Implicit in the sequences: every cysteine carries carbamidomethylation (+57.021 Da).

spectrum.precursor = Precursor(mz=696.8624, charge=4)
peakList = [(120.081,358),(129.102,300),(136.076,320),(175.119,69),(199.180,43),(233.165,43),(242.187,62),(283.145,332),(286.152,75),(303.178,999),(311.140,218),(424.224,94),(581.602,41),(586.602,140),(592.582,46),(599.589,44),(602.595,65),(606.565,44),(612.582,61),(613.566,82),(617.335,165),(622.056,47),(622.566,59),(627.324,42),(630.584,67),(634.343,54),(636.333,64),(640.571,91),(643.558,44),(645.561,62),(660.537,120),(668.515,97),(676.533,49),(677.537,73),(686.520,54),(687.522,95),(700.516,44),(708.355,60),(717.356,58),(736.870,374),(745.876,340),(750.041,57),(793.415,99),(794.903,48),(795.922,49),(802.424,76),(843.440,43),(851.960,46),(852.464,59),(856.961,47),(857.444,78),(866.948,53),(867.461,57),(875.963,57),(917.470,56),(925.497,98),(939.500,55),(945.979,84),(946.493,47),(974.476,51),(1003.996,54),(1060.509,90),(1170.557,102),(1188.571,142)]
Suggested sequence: unknown

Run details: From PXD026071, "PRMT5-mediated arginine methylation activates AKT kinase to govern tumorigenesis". The sample was sourced from Homo sapiens. Sample conditions: strain: HEK293T; material: cells; genotype: HA-AKT1 overexpression; time: 48 h post transfection; extract: HA immunoprecipitation, AKT1 gel band. Enzyme: trypsin. Mass spectrometer: Orbitrap Fusion Lumos. Fragmentation method: HCD.